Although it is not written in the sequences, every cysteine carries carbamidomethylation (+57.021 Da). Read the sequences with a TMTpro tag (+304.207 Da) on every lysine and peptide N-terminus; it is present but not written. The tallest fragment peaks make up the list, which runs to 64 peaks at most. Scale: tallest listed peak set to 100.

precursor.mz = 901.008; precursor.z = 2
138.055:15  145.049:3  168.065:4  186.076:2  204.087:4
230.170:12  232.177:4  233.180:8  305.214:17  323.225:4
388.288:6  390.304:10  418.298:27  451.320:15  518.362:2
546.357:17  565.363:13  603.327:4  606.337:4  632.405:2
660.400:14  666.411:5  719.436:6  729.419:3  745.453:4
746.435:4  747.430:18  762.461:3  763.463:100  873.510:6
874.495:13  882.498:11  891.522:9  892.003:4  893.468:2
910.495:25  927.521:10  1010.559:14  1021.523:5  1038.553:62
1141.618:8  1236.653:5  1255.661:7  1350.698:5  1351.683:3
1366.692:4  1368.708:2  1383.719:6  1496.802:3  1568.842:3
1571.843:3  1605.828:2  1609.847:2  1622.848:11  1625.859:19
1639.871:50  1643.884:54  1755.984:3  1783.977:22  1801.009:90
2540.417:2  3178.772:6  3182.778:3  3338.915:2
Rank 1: LQNSYQPTNK
Certainty: 99%
Competing matches: none
Monoisotopic mass: 1800.0027 Da
Share of listed intensity explained: 66%
Backbone bonds with an ion: 9 of 9
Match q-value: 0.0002
Source protein: Probable ATP-dependent RNA helicase DDX46 (Ddx46, Q62780)
Organism: Rattus norvegicus
Neutral mass: 1800.001 Da
Stretches of unproven order: none
Explained peaks:
451.32	y(1)
565.36	y(2)
666.41	y(3)
763.46	y(4)
891.52	y(5)
1141.62	y(7)
1255.66	y(8)
1383.72	y(9)
418.30	b(1)
546.36	b(2)
660.40	b(3)
747.43	b(4)
910.50	b(5)
1038.55	b(6)
1236.65	b(8)
1350.70	b(9)
745.45	y(4)-H2O
746.44	y(4)-NH3
873.51	y(5)-H2O
874.50	y(5)-NH3
1366.69	y(9)-NH3
729.42	b(4)-H2O
893.47	b(5)-NH3
1021.52	b(6)-NH3
390.30	a(1)
518.36	a(2)
632.41	a(3)
719.44	a(4)
882.50	a(5)
1010.56	a(6)
892.00	precursor-H2O^2
1801.01	precursor
305.21	intact tag

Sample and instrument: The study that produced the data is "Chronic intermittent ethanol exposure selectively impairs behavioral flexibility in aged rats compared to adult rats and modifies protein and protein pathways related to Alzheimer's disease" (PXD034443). Sample origin: Rattus norvegicus. Conditions of this sample: material: hippocampus; time: aged (70 weeks old at start); tmt mix: ethanol gavage and water gavage rats; fraction: 9. Peptides were generated by digestion with trypsin. Instrument | Q Exactive HF.